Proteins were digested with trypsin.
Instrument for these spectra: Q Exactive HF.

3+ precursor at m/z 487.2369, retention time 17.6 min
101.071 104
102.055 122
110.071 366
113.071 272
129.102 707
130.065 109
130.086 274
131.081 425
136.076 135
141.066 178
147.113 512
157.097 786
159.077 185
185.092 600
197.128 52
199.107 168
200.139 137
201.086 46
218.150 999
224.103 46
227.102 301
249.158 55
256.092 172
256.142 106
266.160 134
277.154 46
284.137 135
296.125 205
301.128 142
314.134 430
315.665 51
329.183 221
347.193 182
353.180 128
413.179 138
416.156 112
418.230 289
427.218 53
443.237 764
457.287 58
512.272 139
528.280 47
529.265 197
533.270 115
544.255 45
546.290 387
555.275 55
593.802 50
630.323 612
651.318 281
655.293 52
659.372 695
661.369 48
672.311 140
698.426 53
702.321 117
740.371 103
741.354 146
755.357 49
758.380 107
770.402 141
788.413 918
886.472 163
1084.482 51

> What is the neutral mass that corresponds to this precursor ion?
1458.689 Da, found by subtracting 1.00728 from the m/z and multiplying the difference by 3.

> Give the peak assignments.
immonium Q 101.071, immonium H 110.071, y1-18 129.102, y1-17 130.086, a2 131.081, immonium Y 136.076, b2-18 141.066, y1 147.113, b2 159.077, y2-18 200.139, y2 218.150, b3-18 256.092, y5^2 315.665, y3-18 329.183, y3 347.193, internal PWQ[Deamidated] 413.179, internal DYH 416.156, y8^2 512.272, y4 533.270, y9^2 593.802, y5 630.323, y10^2 651.318, b6 702.321, y6-17 741.354, y6 758.380, y7 886.472

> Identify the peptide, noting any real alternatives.
GTDYHKQPWQ[Deamidated]AK
Estimated confidence: 0.99
Lower-ranked matches: nothing close

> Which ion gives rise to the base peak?
At m/z 218.150 the ion is y2, which denotes the last 2 residues (AK), charge 1+.

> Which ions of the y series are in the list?
y1, y2, y3, y4, y5, y6, y7, y8, y9 and y10.

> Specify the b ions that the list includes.
b2 and b6.

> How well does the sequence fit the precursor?
Computed m/z 487.2370, giving -0.2 ppm error.